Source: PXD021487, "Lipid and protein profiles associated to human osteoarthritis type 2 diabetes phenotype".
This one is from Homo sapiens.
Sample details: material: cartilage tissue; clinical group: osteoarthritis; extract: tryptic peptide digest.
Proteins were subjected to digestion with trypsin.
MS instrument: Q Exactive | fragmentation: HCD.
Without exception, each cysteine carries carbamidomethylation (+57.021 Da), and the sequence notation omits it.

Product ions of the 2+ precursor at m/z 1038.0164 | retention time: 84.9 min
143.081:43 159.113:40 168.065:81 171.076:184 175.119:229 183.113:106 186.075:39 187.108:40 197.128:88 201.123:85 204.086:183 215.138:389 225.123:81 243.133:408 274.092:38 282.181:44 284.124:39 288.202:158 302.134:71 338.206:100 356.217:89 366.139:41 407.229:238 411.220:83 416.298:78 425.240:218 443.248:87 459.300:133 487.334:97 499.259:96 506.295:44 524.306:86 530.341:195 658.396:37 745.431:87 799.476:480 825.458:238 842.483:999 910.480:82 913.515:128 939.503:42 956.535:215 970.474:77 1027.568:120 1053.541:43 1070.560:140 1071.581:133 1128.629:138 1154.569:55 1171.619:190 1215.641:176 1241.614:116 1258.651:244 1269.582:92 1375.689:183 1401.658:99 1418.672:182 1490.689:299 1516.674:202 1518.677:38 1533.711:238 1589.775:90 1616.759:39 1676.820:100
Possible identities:
  EILSVDCSTNNPSQAK(carb)LR: 90%
Error: +3.3 ppm | Explained intensity: 61% | Bonds covered: 16 of 17 | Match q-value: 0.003 | Organism: Homo sapiens | Measured neutral mass: 2074.018 Da | Residues whose order the peaks leave open: E1-I2
Annotation: {"y7": 842.48, "b2": 243.13, "a2": 215.14, "y11": 1258.65, "y7-NH3": 825.46, "y13": 1533.71, "y1": 175.12, "b4-H2O": 425.24, "y8": 956.54, "y13-NH3": 1516.67, "y4": 530.34, "y10": 1171.62, "y12": 1418.67, "y2": 288.20, "y9": 1070.56, "y3": 459.30, "y11-NH3": 1241.61, "internal-LS-H2O": 183.11, "b3-H2O": 338.21, "y12-NH3": 1401.66, "b3": 356.22, "y6": 745.43, "b4": 443.25, "b5-H2O": 524.31, "internal-LS": 201.12, "b2-H2O": 225.12, "internal-SVD": 302.13, "y9-NH3": 1053.54, "y8-NH3": 939.50, "internal-SV": 187.11, "internal-SV-CO": 159.11, "internal-SVD-H2O": 284.12, "y5": 658.40}